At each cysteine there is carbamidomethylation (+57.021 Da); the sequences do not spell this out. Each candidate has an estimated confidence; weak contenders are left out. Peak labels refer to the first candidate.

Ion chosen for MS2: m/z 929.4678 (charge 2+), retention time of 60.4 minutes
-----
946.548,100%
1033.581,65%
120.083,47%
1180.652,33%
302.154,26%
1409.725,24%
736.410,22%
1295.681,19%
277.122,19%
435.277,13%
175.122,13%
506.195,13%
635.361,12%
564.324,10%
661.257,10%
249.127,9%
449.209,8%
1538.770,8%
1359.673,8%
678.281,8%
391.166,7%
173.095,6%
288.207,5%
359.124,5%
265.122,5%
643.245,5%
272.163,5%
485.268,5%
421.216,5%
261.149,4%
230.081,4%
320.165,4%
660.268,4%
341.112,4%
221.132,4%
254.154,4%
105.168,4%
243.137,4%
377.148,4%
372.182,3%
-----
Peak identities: 175.122 (y1 +R) | 288.207 (y2 +I) | 435.277 (y3 +F) | 564.324 (y4 +E) | 635.361 (y5 +A) | 736.410 (y6 +T) | 946.548 (y8 +PI) | 1033.581 (y9 +S) | 1180.652 (y10 +F) | 1295.681 (y11 +D) | 1409.725 (y12 +N) | 1538.770 (y13 +E) | 173.095 (b2 +AT) | 320.165 (b3 +F) | 449.209 (b4 +E) | 678.281 (b6 +ND) | 302.154 (b3-H2O) | 660.268 (b6-H2O) | 661.257 (b6-NH3) | 421.216 (a4) | 221.132 (internal-TF-CO) | 230.081 (internal-ND) | 249.127 (internal-TF) | 277.122 (internal-FE) | 341.112 (internal-END-H2O) | 359.124 (internal-END) | 377.148 (internal-NDF) | 391.166 (internal-FEN) | 506.195 (internal-FEND) | 120.083 (immonium F)
Ranking:
1. ATFENDFSPITAEFIR	firm
Precursor error: +14.3 ppm; Share of listed intensity explained: 92%; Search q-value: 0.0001; Protein: DNA phosphorothioation-dependent restriction protein DptG (dptG, A0A1D2LJZ5); Organism: Brochothrix thermosphacta; Measured neutral mass: 1856.921 Da

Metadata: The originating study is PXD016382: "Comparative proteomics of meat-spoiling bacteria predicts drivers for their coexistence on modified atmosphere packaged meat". Experimental condition: material: bacterial cells; medium: meat simulation medium; time: exponential growth phase. The digestion used trypsin. Spectra were recorded on Q Exactive HF-X using HCD fragmentation.